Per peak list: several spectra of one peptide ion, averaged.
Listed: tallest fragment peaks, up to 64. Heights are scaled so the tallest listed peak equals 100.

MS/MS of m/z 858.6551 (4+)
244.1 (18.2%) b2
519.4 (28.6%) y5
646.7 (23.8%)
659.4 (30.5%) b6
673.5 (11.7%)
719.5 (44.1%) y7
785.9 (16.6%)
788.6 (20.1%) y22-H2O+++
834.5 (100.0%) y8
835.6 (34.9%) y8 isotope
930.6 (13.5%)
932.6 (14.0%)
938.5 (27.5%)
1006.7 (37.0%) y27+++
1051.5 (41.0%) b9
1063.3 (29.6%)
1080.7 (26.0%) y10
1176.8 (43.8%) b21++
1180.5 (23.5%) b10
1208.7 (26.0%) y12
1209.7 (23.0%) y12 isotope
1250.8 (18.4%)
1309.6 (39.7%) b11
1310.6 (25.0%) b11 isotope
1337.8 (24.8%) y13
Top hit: SRNGEDDYNEELVEAHHVEGAFVDSLLSTAK, fairly high, 90%
Theoretical neutral mass: 3430.5913 Da; Matched intensity: 79%; Bond coverage: 12 of 30; Order not shown by the fragments: S1-R2, N3-G4, E5-D6, D7-N9, L12-V18, G20-A21, F22-V23, S25-L26, L27-K31

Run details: The sample is from Zea mays. Ion dissociation was performed by HCD. Expect fragment mass errors of up to 0.5 m/z.